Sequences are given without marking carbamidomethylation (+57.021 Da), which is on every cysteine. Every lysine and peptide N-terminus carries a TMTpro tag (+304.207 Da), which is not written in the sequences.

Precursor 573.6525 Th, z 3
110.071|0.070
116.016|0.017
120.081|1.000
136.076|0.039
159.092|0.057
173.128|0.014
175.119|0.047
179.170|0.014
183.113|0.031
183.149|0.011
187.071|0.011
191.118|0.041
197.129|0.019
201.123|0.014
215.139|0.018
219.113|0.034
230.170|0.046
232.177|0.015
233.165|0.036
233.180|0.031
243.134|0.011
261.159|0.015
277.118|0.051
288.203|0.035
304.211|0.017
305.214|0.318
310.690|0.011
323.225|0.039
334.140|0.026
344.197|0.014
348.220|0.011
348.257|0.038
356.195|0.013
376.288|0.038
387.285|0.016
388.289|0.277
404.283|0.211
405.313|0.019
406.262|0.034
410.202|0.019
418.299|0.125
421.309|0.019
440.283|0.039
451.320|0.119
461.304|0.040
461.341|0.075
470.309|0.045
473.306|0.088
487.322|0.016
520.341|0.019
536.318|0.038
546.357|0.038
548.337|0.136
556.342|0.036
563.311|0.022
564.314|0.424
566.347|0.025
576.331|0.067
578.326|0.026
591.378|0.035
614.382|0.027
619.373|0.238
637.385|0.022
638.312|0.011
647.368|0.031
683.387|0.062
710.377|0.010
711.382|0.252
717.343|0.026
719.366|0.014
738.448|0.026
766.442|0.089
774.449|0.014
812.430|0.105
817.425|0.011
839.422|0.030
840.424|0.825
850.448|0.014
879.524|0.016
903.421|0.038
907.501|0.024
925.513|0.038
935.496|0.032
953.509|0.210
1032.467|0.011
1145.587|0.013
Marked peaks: nothing assigned
Peptide candidates: unknown

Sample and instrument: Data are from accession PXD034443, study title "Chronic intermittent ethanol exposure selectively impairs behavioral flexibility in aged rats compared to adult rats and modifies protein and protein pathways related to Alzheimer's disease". Material from Rattus norvegicus was analysed. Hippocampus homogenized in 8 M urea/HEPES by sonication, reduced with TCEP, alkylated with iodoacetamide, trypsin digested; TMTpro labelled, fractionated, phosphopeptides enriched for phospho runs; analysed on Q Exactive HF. Conditions of this sample: material: hippocampus; time: aged (70 weeks old at start); tmt mix: ethanol gavage and water gavage rats; fraction: 11. Protein cleavage by trypsin. The mass spectrometer was Q Exactive HF.